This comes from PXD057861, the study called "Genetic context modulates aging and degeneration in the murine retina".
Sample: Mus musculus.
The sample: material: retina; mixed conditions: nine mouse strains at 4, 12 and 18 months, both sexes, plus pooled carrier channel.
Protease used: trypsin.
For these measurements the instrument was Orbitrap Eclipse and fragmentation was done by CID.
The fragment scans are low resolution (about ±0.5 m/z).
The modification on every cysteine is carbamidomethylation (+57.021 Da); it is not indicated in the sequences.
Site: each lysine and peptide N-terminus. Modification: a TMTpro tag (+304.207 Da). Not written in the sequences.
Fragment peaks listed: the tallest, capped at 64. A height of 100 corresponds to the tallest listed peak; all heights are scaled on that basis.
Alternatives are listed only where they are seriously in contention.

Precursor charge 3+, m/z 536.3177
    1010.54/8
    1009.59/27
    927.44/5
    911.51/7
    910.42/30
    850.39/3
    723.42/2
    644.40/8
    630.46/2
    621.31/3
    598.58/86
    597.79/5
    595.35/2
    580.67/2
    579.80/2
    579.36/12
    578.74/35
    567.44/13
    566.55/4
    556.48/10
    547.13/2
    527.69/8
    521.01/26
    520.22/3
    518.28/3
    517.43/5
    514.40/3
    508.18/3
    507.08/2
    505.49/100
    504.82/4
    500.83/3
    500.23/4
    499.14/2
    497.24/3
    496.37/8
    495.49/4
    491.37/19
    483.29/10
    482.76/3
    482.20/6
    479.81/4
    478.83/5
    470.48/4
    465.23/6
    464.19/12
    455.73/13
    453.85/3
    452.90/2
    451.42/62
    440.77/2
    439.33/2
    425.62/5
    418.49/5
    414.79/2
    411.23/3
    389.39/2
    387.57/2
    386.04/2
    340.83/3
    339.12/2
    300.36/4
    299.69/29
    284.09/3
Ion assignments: y2 2+ at 299.69; y1 at 451.42; y5 2+ at 464.19; b6-H2O 2+ at 496.37; b6 2+ at 505.49; y6 2+ at 521.01; b2 at 567.44; y7 2+ or b7 2+ at 578.74; y2 at 598.58; b6 at 1009.59; b6 isotope at 1010.54
Peptide call: FDIIDTFK (confidence 0.85)
Mods: only the fixed ones | Elemental formula: C64[13C]14H121N11[15N]4O20 | Precursor mass error: +3.1 ppm | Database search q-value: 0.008 | Protein: Leucine-rich repeat and IQ domain-containing protein 4 (Lrriq4, A6H6A4) | Organism: Mus musculus | Residues whose order the peaks leave open: F1-D2, I4-T6